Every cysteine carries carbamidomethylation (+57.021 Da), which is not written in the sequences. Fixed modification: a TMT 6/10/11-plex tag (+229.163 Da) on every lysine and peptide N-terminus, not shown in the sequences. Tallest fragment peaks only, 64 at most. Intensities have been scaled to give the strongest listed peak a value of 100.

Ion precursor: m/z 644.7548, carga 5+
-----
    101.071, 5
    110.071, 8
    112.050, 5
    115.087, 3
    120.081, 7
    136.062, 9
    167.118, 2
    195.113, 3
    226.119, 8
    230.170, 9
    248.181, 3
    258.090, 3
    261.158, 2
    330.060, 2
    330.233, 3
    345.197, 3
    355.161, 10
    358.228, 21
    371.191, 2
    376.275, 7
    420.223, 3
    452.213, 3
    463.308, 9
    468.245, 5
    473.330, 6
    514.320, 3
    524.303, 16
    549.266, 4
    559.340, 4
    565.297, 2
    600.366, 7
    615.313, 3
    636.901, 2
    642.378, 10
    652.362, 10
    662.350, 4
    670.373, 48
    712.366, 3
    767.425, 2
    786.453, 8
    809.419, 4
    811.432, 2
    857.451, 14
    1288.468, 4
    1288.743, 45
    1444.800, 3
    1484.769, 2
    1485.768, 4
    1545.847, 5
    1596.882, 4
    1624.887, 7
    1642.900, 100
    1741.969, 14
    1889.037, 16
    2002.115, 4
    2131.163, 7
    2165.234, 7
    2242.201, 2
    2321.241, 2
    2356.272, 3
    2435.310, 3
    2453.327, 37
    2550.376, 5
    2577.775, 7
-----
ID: QPSQPPPQEIFVPTTKEPCHSK
How sure: 0.99
Formula: C136[13C]12H234N33[15N]3O41S
Backbone bonds with an ion: 15 of 21
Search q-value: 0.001
From protein: Small proline-rich protein 3 (SPRR3, Q9UBC9)
Location: 23-44
Neutral mass: 3218.738 Da
Order not fixed by the main ion series: P2-Q4, P7-Q8, T15-E17, P18-C19
Marked peaks:
y10	1642.90
b4	670.37
y17	2453.33
b1	358.23
b3-H2O	524.30
y12	1889.04
y5	857.45
y11	1741.97
b4-H2O	652.36
internal PQE	355.16
a4	642.38
whole tag	230.17
y2	463.31
immonium H	110.07
internal PTTKE	786.45
internal QP	226.12
y10-H2O	1624.89
y14	2131.16
immonium F	120.08
y1	376.28
y3	600.37
immonium Q	101.07
y18	2550.38
y9	1545.85
internal PQEI	468.25
internal PPPQE	549.27
y13	2002.12
internal PPPQEI	662.35
y8	1444.80
internal PPQE	452.21
a1	330.23
internal PQEIF	615.31
internal PC	258.09
internal PPQEIF	712.37
y17-H2O	2435.31
y5-H2O^2	420.22
internal PP	195.11
y16	2356.27
a3	514.32
b5	767.43
internal IF	261.16
internal PP-CO	167.12
internal QEI	371.19
y15-NH3	2242.20
internal PPQEI	565.30

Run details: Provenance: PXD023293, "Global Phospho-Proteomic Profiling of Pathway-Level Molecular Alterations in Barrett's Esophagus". Taxonomy: Homo sapiens. Pilot study mapping proteome and phosphoproteome changes in Barrett's esophagus lesions versus paired adjacent normal squamous tissue and biopsies from non-Barrett's patients. Two cohorts of ten biopsies each (discovery, deeply fractionated; validation, shallow) were TMT-multiplexed, with phosphopeptide enrichment. The sample: material: esophageal biopsy; multiplexed: Barrett's esophagus, paired adjacent normal and non-Barrett's control biopsies. Protease: trypsin. Which instrument? Q Exactive HF-X. Fragments with a clear isotope pattern were recalculated as singly charged ions.